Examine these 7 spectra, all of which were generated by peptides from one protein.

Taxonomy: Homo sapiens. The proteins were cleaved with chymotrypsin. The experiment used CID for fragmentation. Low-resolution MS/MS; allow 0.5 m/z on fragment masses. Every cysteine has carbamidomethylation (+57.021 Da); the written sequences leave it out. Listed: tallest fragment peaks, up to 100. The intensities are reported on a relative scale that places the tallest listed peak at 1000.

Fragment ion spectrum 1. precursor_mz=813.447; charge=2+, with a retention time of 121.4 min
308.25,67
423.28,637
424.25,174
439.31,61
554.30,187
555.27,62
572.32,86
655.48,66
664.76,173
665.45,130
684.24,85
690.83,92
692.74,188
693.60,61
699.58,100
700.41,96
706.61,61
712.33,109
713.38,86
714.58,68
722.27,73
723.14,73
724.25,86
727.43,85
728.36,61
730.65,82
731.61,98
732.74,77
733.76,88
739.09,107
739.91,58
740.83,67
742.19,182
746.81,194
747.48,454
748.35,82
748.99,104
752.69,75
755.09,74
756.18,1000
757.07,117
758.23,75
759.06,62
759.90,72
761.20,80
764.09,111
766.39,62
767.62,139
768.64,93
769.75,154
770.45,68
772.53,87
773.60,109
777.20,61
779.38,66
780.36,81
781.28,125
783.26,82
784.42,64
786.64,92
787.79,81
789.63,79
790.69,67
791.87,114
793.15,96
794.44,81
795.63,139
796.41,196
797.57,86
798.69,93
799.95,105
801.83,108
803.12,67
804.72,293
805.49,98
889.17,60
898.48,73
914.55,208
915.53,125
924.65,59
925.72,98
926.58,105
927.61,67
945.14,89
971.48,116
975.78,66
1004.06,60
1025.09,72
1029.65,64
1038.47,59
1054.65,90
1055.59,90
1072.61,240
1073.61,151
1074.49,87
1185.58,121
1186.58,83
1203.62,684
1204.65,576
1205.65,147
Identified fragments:
423.28,y4+
655.48,y6+ +TM
712.33,y7+ +G
926.58,y9+ +IT
1054.65,y10+ +K
572.32,b5+
700.41,b6+ +K
914.55,b8+ +IT
971.48,b9+ +G
1072.61,b10+ +T
1203.62,b11+ +M
756.18,b14++ +PPL
308.25,y3-H2O+
1185.58,b11-H2O+
554.30,y5+ or b5-H2O+
804.72,precursor-H2O++
424.25,y4+ M+1
915.53,b8+ M+1
927.61,y9+ M+1
1073.61,b10+ M+1
1204.65,b11+ M+1
Peptide: TLEDLKITGTMPPLP
Estimated confidence: 99%

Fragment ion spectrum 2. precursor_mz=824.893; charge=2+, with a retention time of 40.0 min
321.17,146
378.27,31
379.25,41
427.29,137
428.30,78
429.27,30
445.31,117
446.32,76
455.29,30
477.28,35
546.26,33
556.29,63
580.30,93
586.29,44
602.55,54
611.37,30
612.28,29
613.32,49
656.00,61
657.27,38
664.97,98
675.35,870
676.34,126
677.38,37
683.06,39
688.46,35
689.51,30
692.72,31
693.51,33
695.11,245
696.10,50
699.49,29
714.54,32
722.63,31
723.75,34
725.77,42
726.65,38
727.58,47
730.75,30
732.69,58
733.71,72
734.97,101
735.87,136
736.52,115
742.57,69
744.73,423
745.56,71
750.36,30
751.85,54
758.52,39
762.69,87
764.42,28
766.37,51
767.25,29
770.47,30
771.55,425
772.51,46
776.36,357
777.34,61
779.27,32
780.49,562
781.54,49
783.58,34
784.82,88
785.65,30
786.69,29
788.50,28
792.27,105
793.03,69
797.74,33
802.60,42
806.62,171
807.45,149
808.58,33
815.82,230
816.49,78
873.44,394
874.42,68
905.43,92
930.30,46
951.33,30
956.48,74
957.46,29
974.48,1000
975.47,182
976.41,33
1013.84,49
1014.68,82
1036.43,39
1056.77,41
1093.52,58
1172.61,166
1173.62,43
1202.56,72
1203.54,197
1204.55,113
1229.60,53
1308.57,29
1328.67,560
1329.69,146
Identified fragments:
321.17,y3+ +CAA
477.28,y5+ +GV
675.35,y7+ +PT
776.36,y8+ +T
905.43,y9+ +E
1036.43,y10+ +M
1093.52,y11+ +G
1308.57,y13+ +NT
455.29,b4+
556.29,b5+ +T
613.32,b6+ +G
873.44,b8+ +ME
974.48,b9+ +T
1172.61,b11+ +PT
1229.60,b12+ +G
1328.67,b13+ +V
664.97,b13++
744.73,b14++ +C
956.48,b9-H2O+
771.55,b15-H2O++
427.29,a4+
780.49,b15++ or y15-H2O++
815.82,precursor-H2O++
676.34,y7+ M+1
777.34,y8+ M+1
874.42,b8+ M+1
975.47,b9+ M+1
1173.62,b11+ M+1
1329.69,b13+ M+1
Peptide: ALRNTGMETPTGVCAA
Estimated confidence: 99%

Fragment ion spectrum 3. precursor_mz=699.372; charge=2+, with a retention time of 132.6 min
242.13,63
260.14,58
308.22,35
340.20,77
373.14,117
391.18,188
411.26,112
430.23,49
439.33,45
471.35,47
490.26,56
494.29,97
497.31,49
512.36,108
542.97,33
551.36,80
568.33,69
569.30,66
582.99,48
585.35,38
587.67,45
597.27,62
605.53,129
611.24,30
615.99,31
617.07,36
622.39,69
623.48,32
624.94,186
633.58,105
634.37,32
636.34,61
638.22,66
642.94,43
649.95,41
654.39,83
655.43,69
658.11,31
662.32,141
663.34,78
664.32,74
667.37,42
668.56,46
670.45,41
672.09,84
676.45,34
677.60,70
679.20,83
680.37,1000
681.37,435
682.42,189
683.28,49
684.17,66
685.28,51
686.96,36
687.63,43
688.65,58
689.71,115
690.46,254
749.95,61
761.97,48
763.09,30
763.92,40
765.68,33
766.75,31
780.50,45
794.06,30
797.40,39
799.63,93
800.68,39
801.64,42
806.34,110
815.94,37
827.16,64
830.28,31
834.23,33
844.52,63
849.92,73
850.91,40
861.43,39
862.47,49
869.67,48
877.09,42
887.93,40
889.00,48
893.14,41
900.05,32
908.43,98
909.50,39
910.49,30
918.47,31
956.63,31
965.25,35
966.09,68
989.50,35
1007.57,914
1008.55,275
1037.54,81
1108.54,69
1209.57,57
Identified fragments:
490.26,y5+
1007.57,y10+
260.14,b3+ +TGT
391.18,b4+ +M
908.43,b9+
1037.54,b10+ +E
1108.54,b11+ +A
1209.57,b12+ +T
242.13,b3-H2O+
373.14,b4-H2O+
680.37,b7-H2O+
690.46,precursor-H2O++
681.37,b7-H2O+ M+1
909.50,b9+ M+1
1008.55,y10+ M+1
Peptide: TGTMPPLPLEATGL
Estimated confidence: 99%

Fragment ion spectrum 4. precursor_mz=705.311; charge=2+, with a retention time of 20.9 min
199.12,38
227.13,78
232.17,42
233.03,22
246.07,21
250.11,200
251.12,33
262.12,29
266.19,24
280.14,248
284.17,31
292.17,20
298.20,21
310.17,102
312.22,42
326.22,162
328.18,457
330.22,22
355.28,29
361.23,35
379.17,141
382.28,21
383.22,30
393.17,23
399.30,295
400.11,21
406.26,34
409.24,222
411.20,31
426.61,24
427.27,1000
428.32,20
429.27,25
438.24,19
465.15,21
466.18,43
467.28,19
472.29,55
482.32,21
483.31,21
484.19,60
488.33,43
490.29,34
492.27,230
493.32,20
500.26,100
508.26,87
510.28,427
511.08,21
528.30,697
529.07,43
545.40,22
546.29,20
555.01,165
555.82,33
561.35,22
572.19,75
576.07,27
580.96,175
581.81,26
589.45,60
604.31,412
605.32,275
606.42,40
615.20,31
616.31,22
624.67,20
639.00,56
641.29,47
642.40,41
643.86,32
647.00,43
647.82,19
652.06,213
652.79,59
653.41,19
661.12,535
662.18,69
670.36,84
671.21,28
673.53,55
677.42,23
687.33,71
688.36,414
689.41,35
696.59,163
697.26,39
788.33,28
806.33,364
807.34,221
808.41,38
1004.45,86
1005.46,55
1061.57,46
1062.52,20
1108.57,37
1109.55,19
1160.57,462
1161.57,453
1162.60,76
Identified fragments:
250.11,y2+ +CA
406.26,y4+ +GV
604.31,y6+ +PT
429.27,b4+
806.33,b7+ +M[Oxidation]ET
1004.45,b9+ +PT
1061.57,b10+ +G
1160.57,b11+ +V
580.96,b11++
661.12,b12++ +C
232.17,y2-H2O+
355.28,b3-NH3+
411.20,b4-H2O+
788.33,b7-H2O+
696.59,precursor-H2O++
807.34,b7+ M+1
1005.46,b9+ M+1
1062.52,b10+ M+1
Peptide: RNTGM[Oxidation]ETPTGVCA
Estimated confidence: 99%

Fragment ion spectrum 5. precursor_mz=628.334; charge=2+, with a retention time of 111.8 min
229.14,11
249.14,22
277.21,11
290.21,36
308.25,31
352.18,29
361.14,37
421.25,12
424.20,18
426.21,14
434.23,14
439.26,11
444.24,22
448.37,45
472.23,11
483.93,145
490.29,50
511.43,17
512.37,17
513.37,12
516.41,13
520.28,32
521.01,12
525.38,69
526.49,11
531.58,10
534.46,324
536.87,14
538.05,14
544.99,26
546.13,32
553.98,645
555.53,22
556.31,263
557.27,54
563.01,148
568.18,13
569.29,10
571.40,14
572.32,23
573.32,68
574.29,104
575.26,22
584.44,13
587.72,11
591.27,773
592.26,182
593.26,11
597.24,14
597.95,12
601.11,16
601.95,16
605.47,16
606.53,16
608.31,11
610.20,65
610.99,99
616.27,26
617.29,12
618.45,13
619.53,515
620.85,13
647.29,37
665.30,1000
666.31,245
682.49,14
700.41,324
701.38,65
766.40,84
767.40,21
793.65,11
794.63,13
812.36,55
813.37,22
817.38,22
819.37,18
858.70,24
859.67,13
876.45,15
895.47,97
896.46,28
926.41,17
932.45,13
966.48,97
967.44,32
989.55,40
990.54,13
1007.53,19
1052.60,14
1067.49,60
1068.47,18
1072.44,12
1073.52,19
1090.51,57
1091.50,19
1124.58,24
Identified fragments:
290.21,y3+ +TGL
361.14,y4+ +A
490.29,y5+ +E
700.41,y7+ +PL
249.14,b2+ +TM[Oxidation]
556.31,b5+ +PPL
766.40,b7+ +PL
895.47,b8+ +E
966.48,b9+ +A
1067.49,b10+ +T
1124.58,b11+ +G
989.55,y10-H2O+
619.53,precursor-H2O++
557.27,b5+ M+1
701.38,y7+ M+1
767.40,b7+ M+1
896.46,b8+ M+1
967.44,b9+ M+1
990.54,y10-H2O+ M+1
1068.47,b10+ M+1
Peptide: TM[Oxidation]PPLPLEATGL
Estimated confidence: 99%

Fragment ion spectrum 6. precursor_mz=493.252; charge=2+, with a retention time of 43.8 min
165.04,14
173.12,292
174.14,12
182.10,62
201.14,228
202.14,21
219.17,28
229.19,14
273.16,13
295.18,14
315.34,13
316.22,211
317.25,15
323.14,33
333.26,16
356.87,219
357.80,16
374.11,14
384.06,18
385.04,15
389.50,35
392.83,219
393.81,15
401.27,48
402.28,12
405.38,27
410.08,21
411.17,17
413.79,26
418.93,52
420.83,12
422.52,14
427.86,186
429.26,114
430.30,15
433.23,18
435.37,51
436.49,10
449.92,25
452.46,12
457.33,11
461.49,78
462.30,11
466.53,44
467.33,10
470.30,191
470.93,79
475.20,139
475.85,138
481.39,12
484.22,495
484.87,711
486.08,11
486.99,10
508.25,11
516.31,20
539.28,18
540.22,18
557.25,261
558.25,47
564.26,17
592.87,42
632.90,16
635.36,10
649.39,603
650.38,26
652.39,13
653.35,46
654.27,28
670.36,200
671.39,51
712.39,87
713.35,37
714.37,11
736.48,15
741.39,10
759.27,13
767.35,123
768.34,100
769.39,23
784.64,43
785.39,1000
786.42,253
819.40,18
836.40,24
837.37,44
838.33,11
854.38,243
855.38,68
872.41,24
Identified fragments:
219.17,y2+ +SL
470.30,y4+ +HN
557.25,y5+ +S
670.36,y6+ +L
785.39,y7+ +D
449.92,y8++ +L
201.14,b2+ +SL
316.22,b3+ +D
429.26,b4+ +L
516.31,b5+ +S
767.35,b7+ +HN
854.38,b8+ +S
427.86,b8++
836.40,b8-H2O+
837.37,b8-NH3+
173.12,a2+
401.27,a4+
484.22,precursor-H2O++
430.30,b4+ M+1
558.25,y5+ M+1
671.39,y6+ M+1
786.42,y7+ M+1
838.33,b8-NH3+ M+1
855.38,b8+ M+1
Peptide: SLDLSHNSL
Estimated confidence: 99%

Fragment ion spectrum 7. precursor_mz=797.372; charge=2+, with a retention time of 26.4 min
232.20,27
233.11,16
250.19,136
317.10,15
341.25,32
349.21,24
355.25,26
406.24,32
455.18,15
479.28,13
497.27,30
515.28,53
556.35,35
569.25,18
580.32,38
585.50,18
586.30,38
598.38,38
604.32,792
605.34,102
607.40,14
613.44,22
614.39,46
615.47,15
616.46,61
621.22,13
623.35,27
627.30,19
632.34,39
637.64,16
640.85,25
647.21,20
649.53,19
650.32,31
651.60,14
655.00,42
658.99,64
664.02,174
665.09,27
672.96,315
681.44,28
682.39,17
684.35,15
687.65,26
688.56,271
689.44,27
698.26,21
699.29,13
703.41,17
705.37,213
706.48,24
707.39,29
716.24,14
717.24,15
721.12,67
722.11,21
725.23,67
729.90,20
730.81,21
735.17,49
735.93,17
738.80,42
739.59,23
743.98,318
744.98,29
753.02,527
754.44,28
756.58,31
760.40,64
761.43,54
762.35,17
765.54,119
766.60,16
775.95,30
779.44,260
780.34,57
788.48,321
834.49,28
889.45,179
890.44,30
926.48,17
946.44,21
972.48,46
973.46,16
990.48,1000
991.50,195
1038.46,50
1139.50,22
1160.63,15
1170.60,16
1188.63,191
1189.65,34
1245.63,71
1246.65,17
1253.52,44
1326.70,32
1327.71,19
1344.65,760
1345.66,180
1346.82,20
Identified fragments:
250.19,y2+ +CA
349.21,y3+ +V
406.24,y4+ +G
604.32,y6+ +PT
705.37,y7+ +T
834.49,y8+ +E
1038.46,y10+ +GM[Oxidation]
1139.50,y11+ +T
1253.52,y12+ +N
341.25,b3+ +ALR
556.35,b5+ +NT
613.44,b6+ +G
760.40,b7+ +M[Oxidation]
889.45,b8+ +E
990.48,b9+ +T
1188.63,b11+ +PT
1245.63,b12+ +G
1344.65,b13+ +V
672.96,b13++
232.20,y2-H2O+
586.30,y6-H2O+
972.48,b9-H2O+
1326.70,b13-H2O+
664.02,b13-H2O++
743.98,b14-H2O++
753.02,b14++ or y14-H2O++
788.48,precursor-H2O++
605.34,y6+ M+1
706.48,y7+ M+1
890.44,b8+ M+1
991.50,b9+ M+1
1189.65,b11+ M+1
1246.65,b12+ M+1
1345.66,b13+ M+1
Peptide: ALRNTGM[Oxidation]ETPTGVCA
Estimated confidence: 99%

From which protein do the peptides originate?
Monocyte differentiation antigen CD14 (CD14, P08571).

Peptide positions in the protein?
TLEDLKITGTMPPLP (122-136), TGTMPPLPLEATGL (129-142), TMPPLPLEATGL (131-142), ALRNTGMETPTGVCA (228-242), ALRNTGMETPTGVCAA (228-243), RNTGMETPTGVCA (230-242), SLDLSHNSL (253-261).

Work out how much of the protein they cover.
Residues covered: 46; residues in the protein: 375; coverage: 12%.